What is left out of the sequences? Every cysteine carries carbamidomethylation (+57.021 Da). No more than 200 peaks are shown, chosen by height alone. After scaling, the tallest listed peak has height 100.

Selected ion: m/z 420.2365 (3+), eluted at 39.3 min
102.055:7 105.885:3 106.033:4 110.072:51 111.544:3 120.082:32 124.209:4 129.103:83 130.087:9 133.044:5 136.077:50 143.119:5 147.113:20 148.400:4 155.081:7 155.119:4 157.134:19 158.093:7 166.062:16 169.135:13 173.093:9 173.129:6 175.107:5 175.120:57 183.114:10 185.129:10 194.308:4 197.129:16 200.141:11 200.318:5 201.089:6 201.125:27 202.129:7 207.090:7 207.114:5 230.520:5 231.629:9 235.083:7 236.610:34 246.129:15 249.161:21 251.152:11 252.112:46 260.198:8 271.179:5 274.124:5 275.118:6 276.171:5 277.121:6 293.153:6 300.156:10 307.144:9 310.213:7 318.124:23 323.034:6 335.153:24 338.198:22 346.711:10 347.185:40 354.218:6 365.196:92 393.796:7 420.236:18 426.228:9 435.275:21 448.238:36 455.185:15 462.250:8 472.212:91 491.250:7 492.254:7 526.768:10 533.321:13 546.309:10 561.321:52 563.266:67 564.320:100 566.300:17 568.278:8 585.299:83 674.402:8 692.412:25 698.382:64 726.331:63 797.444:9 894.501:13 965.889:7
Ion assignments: immonium H at 110.072 | immonium C(cam) at 133.044 | y1-NH3+ at 158.093 | internal PV-CO at 169.135 | y1+ at 175.120 | internal PV at 197.129 | b4++ at 231.629 | b2-NH3+ at 235.083 | y3++ at 236.610 | internal IH at 251.152 | b2+ at 252.112 | y4++ at 293.153 | internal LPV at 310.213 | y2-NH3+ at 318.124 | y2+ at 335.153 | b3-H2O+ at 347.185 | b3+ at 365.196 | prec+++ at 420.236 | y3-NH3+ at 455.185 | b4+ at 462.250 | y3+ at 472.212 | a5+ at 533.321 | b5+ at 561.321 | y4+ at 585.299 | b6+ at 674.402 | y5+ at 698.382 | y7+ at 894.501
Potential peptides:
  HNLPVIIHCR (0.99)
Mods: only the fixed ones

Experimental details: Digestion enzyme: trypsin. MS2 spectra: HCD, acquired on Orbitrap Fusion Lumos.